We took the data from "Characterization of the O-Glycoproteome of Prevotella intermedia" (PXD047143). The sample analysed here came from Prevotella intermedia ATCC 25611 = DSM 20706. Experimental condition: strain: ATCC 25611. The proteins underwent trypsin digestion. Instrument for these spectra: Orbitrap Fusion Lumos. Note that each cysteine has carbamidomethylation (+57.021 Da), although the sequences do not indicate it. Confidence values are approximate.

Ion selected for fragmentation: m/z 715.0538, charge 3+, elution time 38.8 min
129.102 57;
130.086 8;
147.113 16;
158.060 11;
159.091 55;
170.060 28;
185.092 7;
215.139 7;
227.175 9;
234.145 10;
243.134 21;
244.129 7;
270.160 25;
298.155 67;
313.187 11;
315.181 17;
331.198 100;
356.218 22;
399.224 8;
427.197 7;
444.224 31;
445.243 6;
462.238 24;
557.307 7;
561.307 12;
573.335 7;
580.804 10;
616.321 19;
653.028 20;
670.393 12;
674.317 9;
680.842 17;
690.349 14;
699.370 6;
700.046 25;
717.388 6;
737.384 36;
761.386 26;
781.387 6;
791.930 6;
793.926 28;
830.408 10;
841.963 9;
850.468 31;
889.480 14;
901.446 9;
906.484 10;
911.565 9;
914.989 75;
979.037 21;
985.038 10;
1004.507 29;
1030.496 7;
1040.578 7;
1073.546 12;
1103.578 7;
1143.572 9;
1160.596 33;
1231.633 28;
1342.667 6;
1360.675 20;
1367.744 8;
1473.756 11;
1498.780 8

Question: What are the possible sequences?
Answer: WKELLLEAGVDKAEVMPSK
Estimated confidence: 99%

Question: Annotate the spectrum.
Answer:
- y(3), 331.198
- y(17)++, 914.989
- b(2)-NH3, 298.155
- y(1)-H2O, 129.102
- Imm-W, 159.091
- y(14)++, 737.384
- y(11), 1160.596
- y(16)++, 850.468
- b(3), 444.224
- y(9), 1004.507
- y(15)++, 793.926
- y(12), 1231.633
- y(7), 761.386
- y(4), 462.238
- int ELL, 356.218
- y(18)++, 979.037
- int EL, 243.134
- y(13), 1360.675
- y(18)+++, 653.028
- y(12)++, 616.321
- b(2), 315.181
- y(13)++, 680.842
- y(1), 147.113
- y(8), 889.480
- y(6), 690.349
- y(5), 561.307
- b(5), 670.393
- y(14), 1473.756
- y(3)-H2O, 313.187
- y(17)-NH3++, 906.484
- y(2), 234.145
- y(11)++, 580.804
- y(11)-NH3, 1143.572
- int LL, 227.175
- y(1)-NH3, 130.086
- b(4), 557.307
- b(9), 1040.578
- y(10), 1103.578
- int DK, 244.129
- b(3)-NH3, 427.197
- int EL-CO, 215.139
- int PS, 185.092
- y(13)-H2O, 1342.667
- y(8)++, 445.243
- b(14)++, 791.930